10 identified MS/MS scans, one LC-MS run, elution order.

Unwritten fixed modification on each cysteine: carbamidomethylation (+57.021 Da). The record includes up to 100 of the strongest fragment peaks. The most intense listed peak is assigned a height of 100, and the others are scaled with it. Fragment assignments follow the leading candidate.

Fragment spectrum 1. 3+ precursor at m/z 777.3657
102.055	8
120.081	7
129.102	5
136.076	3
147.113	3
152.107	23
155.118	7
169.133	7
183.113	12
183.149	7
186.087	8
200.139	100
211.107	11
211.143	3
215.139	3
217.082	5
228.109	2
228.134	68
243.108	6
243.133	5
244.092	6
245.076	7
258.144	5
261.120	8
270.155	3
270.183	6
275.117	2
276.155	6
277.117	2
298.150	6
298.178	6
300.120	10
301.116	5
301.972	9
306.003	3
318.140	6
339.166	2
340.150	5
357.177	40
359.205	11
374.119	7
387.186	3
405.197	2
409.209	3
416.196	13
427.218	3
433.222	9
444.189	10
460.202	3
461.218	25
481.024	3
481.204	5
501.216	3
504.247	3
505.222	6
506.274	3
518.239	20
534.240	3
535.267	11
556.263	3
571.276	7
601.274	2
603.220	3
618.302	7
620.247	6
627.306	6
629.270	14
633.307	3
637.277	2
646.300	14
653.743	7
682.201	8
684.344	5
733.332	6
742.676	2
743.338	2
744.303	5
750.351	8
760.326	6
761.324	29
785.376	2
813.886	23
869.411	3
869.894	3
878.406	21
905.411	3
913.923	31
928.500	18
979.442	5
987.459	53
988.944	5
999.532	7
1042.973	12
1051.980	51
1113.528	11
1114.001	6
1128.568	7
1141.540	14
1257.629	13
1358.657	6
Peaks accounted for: imm(E) = 102.06, imm(F) = 120.08, y1-H2O = 129.10, y1 = 147.11, a2 = 200.14, b2-NH3 = 211.11, internal LE-CO = 215.14, b2 = 228.13, internal LE = 243.13, y2-H2O = 258.14, y2 = 276.16, internal EF = 277.12, b3-H2O = 339.17, b3-NH3 = 340.15, b3 = 357.18, y3-H2O = 387.19, y3 = 405.20, b4 = 504.25, y11++ = 684.34, b7-H2O = 743.34, y13++ = 785.38, y14++ = 813.89, y15-NH3++ = 869.89, y15++ = 878.41, y16-NH3++ = 905.41, y16++ = 913.92, y17++ = 987.46, y18-H2O++ = 1042.97, y18++ = 1051.98
Suggested sequence: NLEFAEGSDDREVTFSKEEK
Match probability: 0.99
Bond coverage: 10 of 19; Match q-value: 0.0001; Order not fixed by the main ion series: N1-L2, S8-D9, D10-K17

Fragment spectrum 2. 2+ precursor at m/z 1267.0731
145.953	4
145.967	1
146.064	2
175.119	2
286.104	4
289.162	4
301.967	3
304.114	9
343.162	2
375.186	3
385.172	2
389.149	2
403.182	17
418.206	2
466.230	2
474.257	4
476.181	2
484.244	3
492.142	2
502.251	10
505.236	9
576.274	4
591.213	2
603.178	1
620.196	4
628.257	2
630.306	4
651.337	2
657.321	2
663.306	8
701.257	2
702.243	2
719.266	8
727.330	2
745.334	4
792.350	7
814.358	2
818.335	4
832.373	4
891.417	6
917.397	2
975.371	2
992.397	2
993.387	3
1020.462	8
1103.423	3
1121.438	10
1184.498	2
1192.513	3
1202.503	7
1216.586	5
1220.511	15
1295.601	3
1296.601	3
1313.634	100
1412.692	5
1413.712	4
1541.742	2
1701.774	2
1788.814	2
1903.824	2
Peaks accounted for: y1 = 175.12, b3-H2O = 286.10, y2 = 289.16, b3 = 304.11, internal VQD = 343.16, a4 = 375.19, b4-H2O = 385.17, internal CEV = 389.15, b4 = 403.18, y3 = 418.21, a5 = 474.26, internal SCEV = 476.18, b5-H2O = 484.24, internal DSCE = 492.14, b5 = 502.25, y4 = 505.24, y5 = 576.27, b6 = 630.31, internal PPVEVE = 651.34, y12++ = 657.32, y6 = 663.31, b7-H2O = 727.33, b7 = 745.33, y7 = 792.35, b8-H2O = 814.36, b8 = 832.37, y8 = 891.42, b9-NH3 = 975.37, b9 = 992.40, y9 = 1020.46, b10-H2O = 1103.42, b10 = 1121.44, a11 = 1192.51, b11-H2O = 1202.50, y11 = 1216.59, b11 = 1220.51, y12-NH3 = 1296.60, y12 = 1313.63, y13 = 1412.69, y14 = 1541.74, y15 = 1701.77, y16 = 1788.81, y17 = 1903.82
Suggested sequence: SSEVVQDSCEVPPVEVESASENR
Match probability: 0.99
Bond coverage: 19 of 22; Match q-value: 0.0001; Order not fixed by the main ion series: S1-E3, P13-V14

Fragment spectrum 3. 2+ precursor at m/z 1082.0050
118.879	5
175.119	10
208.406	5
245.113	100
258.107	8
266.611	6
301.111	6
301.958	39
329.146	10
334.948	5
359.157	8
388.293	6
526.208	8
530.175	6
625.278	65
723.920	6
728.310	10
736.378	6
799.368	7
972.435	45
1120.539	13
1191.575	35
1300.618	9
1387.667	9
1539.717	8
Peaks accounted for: y2 = 245.11, internal QE = 258.11, y3 = 359.16, b5 = 526.21, b6 = 625.28, y9 = 972.44, b11 = 1120.54, b12 = 1191.58
Suggested sequence: MHGEAVPDLGLAPGTQETNPE
Match probability: 0.90
Bond coverage: 6 of 20; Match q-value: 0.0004; Order not fixed by the main ion series: M1-A5, P7-L11, P13-T18, P20-E21

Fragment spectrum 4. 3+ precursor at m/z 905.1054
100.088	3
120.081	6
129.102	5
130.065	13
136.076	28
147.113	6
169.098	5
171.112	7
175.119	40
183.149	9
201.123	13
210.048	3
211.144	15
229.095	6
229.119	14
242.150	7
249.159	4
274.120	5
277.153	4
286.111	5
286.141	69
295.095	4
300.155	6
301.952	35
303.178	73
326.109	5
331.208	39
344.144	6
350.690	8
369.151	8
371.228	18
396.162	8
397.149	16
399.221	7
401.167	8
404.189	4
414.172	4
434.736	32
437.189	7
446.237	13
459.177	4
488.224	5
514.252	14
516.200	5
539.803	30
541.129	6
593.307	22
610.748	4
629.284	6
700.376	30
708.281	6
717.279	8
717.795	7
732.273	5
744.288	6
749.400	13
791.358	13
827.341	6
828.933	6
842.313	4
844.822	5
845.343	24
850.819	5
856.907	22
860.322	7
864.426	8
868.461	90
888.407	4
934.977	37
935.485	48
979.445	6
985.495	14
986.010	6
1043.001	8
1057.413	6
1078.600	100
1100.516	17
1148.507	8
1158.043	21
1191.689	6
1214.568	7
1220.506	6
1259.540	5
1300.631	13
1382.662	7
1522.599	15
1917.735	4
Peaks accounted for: imm(Y) = 136.08, internal PA = 169.10, b2 = 171.11, y1 = 175.12, internal LP-CO = 183.15, internal DL-CO = 201.12, internal LP = 211.14, internal DL = 229.12, internal GAL = 242.15, b3 = 286.14, y2 = 303.18, internal DLD = 344.14, y6++ = 350.69, a4 = 371.23, b4 = 399.22, internal GDLD = 401.17, y8++ = 434.74, b5 = 514.25, y10++ = 539.80, b6 = 629.28, y6 = 700.38, b8-H2O = 827.34, y16++ = 828.93, b8 = 845.34, y8 = 868.46, y18++ = 934.98, y18++ isotope = 935.49, y19++ = 985.50, y20++ = 1043.00, b10 = 1057.41, y10 = 1078.60, y21++ = 1100.52, y22++ = 1158.04, y11 = 1191.69, y23++ = 1214.57, b11 = 1220.51, y25++ = 1300.63, b15 = 1522.60
Suggested sequence: IGDLDDDTPDYSSGALPLPAPGKDQR
Match probability: 0.99
Bond coverage: 16 of 25; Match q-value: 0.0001; Order not fixed by the main ion series: P9-D10, S12-A15, P17-L18, P19-A20, P21-D24

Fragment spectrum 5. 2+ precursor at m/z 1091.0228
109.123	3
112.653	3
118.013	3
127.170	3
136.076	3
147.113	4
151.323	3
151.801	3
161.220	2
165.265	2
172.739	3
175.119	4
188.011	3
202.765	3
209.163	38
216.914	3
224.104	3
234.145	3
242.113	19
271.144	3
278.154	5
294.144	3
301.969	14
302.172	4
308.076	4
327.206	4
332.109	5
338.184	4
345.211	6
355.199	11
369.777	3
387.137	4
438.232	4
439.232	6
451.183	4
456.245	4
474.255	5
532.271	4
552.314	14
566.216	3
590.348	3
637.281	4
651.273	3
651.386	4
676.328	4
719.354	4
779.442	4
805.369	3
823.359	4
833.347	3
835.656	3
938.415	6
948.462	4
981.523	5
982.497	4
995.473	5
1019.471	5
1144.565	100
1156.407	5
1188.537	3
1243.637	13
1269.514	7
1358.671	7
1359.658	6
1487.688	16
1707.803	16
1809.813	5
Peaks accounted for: imm(Y) = 136.08, y1 = 147.11, b3-H2O = 242.11, y2 = 278.15, internal TSI = 302.17, b4-H2O = 355.20, internal TGYE = 451.18, b5-H2O = 456.25, b5 = 474.26, b7-H2O = 676.33, b8-H2O = 805.37, b9 = 938.42, y8 = 948.46, b10-H2O = 1019.47, y10 = 1144.57, y11 = 1243.64, y12 = 1358.67, y13 = 1487.69, y15 = 1707.80
Suggested sequence: ATSITGYEDVPVNDEQALMK
Match probability: 0.90
Bond coverage: 8 of 19; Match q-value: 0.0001; Order not fixed by the main ion series: A1-T5, G6-Y7, P11-V12, N13-L18

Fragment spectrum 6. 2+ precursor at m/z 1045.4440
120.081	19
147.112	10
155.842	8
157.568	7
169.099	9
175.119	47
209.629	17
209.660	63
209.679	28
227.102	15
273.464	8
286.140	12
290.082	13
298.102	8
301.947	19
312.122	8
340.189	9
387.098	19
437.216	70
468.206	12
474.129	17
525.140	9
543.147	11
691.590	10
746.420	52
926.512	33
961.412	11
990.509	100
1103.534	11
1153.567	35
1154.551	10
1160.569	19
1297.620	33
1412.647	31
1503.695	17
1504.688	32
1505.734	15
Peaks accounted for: imm(F) = 120.08, y1 = 175.12, b2 = 290.08, b3-H2O = 387.10, y3 = 437.22, b4-H2O = 474.13, y6 = 746.42, y8-CH4SO = 926.51, y8 = 990.51, y9 = 1153.57, y11 = 1297.62, y12 = 1412.65
Suggested sequence: ECDSSVDGSYPM[+15.9949]PLVFDR
Match probability: 0.90
Bond coverage: 8 of 17; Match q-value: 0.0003; Order not fixed by the main ion series: E1-C2, D3-V6, G8-S9, P11-M12, P13-V15, F16-D17

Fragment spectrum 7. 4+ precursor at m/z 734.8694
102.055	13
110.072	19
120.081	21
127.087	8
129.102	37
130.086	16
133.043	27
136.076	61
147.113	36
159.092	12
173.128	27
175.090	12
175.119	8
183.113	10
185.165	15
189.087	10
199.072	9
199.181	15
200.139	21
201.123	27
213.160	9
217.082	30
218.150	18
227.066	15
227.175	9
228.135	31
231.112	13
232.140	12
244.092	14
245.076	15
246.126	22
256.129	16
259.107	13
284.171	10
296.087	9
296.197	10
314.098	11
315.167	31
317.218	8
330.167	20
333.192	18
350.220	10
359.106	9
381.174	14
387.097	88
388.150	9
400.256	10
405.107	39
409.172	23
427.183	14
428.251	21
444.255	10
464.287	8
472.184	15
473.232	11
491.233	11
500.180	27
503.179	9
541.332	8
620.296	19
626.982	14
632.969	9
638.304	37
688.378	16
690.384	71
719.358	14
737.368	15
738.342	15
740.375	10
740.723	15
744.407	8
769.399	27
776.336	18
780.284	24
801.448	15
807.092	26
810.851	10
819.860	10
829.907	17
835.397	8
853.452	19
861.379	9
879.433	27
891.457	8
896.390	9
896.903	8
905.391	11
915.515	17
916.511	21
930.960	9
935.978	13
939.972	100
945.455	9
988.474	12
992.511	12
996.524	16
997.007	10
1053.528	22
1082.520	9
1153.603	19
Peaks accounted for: a1 = 102.06, imm(H) = 110.07, imm(F) = 120.08, y1-H2O = 129.10, y1-NH3 = 130.09, imm(C(cam)) = 133.04, y1 = 147.11, a2 = 217.08, b2-H2O = 227.07, b2 = 245.08, y2 = 284.17, internal SLN = 315.17, y8+++ = 330.17, b3-H2O = 387.10, b3 = 405.11, internal LSLN = 428.25, b4-H2O = 500.18, y16+++ = 626.98, y19+++ = 740.38, y6 = 744.41, y20+++ = 769.40, y21+++ = 807.09, y15++ = 891.46, y16-H2O++ = 930.96, y16++ = 939.97, y8 = 988.47, y17++ = 996.52, y18++ = 1053.53, y20++ = 1153.60
Suggested sequence: EDCILSLNIPLHEATNKDELEAFHK
Match probability: 0.99
Bond coverage: 13 of 24; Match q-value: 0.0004; Order not fixed by the main ion series: E1-D2, L11-K17, D18-E19, L20-F23

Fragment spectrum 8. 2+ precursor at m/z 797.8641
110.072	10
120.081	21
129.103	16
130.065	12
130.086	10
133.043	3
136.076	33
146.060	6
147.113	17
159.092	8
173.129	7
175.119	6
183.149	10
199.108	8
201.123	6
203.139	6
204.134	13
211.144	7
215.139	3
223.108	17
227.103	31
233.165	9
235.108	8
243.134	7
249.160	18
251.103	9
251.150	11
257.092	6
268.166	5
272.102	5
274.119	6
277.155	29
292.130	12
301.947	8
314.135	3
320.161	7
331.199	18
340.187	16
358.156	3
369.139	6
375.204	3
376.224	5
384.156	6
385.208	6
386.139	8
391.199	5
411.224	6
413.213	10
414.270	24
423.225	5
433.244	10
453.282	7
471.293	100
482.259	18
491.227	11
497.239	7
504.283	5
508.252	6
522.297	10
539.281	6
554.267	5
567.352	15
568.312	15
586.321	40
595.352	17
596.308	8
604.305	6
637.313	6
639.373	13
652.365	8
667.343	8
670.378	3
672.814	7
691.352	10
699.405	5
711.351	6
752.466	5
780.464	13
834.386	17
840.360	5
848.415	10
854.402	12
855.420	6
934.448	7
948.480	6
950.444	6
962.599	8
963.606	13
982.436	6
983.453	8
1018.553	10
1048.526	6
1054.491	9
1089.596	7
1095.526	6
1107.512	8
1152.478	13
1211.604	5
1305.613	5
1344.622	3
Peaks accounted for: imm(H) = 110.07, imm(F) = 120.08, imm(Y) = 136.08, y1 = 175.12, a2 = 223.11, b2 = 251.10, y10++ = 672.81, y5 = 711.35, y6 = 848.42, y10 = 1344.62
Suggested sequence: SYFDSFHFQFNR
Match probability: 0.90
Bond coverage: 4 of 11; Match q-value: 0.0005; Order not fixed by the main ion series: S1-Y2, F3-F6, F8-N11

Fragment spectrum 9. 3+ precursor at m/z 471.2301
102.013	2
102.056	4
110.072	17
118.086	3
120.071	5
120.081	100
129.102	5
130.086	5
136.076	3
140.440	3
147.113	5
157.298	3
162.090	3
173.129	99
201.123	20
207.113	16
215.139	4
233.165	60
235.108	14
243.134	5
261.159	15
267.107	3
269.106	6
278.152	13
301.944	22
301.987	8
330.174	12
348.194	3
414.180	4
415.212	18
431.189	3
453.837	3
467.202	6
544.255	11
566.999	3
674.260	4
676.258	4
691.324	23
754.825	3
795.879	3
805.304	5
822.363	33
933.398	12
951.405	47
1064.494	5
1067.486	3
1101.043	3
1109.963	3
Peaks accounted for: imm(E) = 102.06, imm(H) = 110.07, imm(F) = 120.08, y1-H2O = 129.10, y1-NH3 = 130.09, y1 = 147.11, internal SI-CO = 173.13, internal SI = 201.12, internal FS-CO = 207.11, internal IE-CO = 215.14, a2 = 233.17, internal FS = 235.11, internal IE = 243.13, b2 = 261.16, internal EH = 267.11, internal HM = 269.11, y2 = 278.15, b3 = 348.19, internal FEH = 414.18, y3 = 415.21, y7-H2O++ = 467.20, y4 = 544.26, y5 = 691.32, y6 = 822.36, y7-H2O = 933.40, y7 = 951.41, y8 = 1064.49
Suggested sequence: IFSIEMFEHMK
Match probability: 0.99
Bond coverage: 9 of 10; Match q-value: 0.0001; Order not fixed by the main ion series: I1-F2

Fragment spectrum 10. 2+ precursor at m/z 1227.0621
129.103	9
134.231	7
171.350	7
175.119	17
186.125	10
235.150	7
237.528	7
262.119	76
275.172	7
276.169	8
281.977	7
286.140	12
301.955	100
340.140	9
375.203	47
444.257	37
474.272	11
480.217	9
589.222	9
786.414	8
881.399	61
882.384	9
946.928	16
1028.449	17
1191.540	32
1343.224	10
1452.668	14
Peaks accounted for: y1 = 175.12, b2 = 262.12, y2 = 276.17, b3 = 375.20, b4 = 474.27, b8 = 786.41, y7 = 881.40, y16++ = 946.93, y9 = 1191.54
Suggested sequence: FNIVSPGADM[+15.9949]TIYFPYSEETR
Match probability: 0.90
Bond coverage: 9 of 20; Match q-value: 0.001; Order not fixed by the main ion series: F1-N2, P6-A8, D9-I12, Y13-F14, P15-E19

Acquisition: organism=Arabidopsis thaliana. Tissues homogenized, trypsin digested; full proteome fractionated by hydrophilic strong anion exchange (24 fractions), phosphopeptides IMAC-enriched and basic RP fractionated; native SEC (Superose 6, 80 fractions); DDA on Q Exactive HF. Sample details: strain: Columbia-0; genotype: wild type. Digestion was done with trypsin. Mass spectrometer: Q Exactive HF. Fragmentation method: HCD.